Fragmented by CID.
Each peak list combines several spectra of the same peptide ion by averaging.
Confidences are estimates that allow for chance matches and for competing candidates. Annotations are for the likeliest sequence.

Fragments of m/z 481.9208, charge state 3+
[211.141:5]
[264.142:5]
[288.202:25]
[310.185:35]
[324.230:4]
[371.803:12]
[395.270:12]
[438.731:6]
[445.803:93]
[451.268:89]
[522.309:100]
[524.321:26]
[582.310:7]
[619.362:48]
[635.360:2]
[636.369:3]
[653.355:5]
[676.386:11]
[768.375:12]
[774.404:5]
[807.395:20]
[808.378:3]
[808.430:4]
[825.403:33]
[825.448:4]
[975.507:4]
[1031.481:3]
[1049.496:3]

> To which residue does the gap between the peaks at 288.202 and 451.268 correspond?
Gap of 163.066 observed, consistent with residue mass 163.063 for tyrosine (Y).

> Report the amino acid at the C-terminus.
Arginine, symbol R.

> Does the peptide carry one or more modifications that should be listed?
No, nothing to report.

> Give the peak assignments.
288.20 = y2 | 451.27 = y3 | 522.31 = y4 | 619.36 = y5 | 310.19 = y5^2+ | 676.39 = y6 | 1049.50 = y9 | 395.27 = b4 | 524.32 = b5 | 653.36 = b6 | 768.38 = b7 | 825.40 = b8 | 1031.48 = y9-18 | 635.36 = b6-18 | 807.40 = b8-18 | 975.51 = b10-18 | 324.23 = internal-PLL | 582.31 = internal-PLLEE

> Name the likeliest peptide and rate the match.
{"APLLEEDGPAYIR": "99%"}